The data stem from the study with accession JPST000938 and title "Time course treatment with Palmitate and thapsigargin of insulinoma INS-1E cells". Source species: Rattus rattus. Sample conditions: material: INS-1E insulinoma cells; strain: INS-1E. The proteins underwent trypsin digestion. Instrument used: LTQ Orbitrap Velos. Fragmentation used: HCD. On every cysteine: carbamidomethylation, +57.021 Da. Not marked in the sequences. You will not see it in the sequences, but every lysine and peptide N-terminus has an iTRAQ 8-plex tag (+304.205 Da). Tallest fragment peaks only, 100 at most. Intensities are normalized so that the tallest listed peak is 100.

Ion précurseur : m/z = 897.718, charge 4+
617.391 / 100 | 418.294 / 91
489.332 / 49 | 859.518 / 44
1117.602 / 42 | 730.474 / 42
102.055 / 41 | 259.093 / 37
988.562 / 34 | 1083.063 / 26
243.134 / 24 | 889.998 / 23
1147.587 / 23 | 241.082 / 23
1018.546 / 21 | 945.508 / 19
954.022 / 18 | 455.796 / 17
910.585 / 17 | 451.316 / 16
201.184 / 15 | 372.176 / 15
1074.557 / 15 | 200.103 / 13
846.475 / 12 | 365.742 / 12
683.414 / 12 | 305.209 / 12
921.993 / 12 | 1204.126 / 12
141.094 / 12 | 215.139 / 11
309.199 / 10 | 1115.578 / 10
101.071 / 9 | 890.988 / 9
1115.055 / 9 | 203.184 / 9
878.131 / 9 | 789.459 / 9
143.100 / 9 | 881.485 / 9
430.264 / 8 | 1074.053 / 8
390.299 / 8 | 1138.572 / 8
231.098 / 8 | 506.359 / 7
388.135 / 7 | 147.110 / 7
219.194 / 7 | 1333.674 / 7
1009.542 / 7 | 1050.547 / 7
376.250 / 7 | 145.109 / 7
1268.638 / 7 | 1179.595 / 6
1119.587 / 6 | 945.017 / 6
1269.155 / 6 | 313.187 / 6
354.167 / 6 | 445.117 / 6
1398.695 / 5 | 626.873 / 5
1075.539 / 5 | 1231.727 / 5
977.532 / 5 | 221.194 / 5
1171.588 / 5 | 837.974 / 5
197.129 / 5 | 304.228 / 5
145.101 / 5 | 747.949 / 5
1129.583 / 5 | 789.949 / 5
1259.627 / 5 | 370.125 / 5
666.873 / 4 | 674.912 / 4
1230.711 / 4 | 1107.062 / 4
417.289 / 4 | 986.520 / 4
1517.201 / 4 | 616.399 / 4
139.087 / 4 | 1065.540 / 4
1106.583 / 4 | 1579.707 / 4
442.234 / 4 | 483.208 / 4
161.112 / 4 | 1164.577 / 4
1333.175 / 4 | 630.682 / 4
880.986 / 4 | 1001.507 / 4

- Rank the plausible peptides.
  1. IAQLEEELEEEQSNM(ox)ELLNDRFRK (confidence 99%)

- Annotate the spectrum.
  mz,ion
101.071,immonium Q
102.055,immonium E
200.103,internal-AQ
215.139,internal-LE-CO
231.098,internal-EE-CO
241.082,internal-EE-H2O
243.134,internal-LE
259.093,internal-EE
305.209,cleaved tag
313.187,internal-AQL
354.167,internal-LEE-H2O
370.125,internal-EEE-H2O
372.176,internal-LEE
388.135,internal-EEE
390.299,a1
418.294,b1
442.234,internal-AQLE
451.316,y1
455.796,y4²⁺
489.332,b2
617.391,b3
626.873,y7²⁺
674.912,y8-NH3²⁺
683.414,y8²⁺
730.474,b4
859.518,b5
889.998,y12-CH4SO²⁺
910.585,y4
921.993,y12²⁺
988.562,b6
1018.546,y14-CH4SO²⁺
1050.547,y14²⁺
1083.063,y15-CH4SO²⁺
1115.055,y15²⁺
1117.602,b7
1147.587,y16-CH4SO²⁺
1179.595,y16²⁺

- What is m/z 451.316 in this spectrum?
  Peak at m/z 451.316, assigned y1: the last residue (K), charge 1+.

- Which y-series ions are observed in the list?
  y1, y4, y7, y8, y12, y14, y15 and y16.

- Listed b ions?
  b1, b2, b3, b4, b5, b6 and b7.

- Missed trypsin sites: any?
  2: after R21 and R23.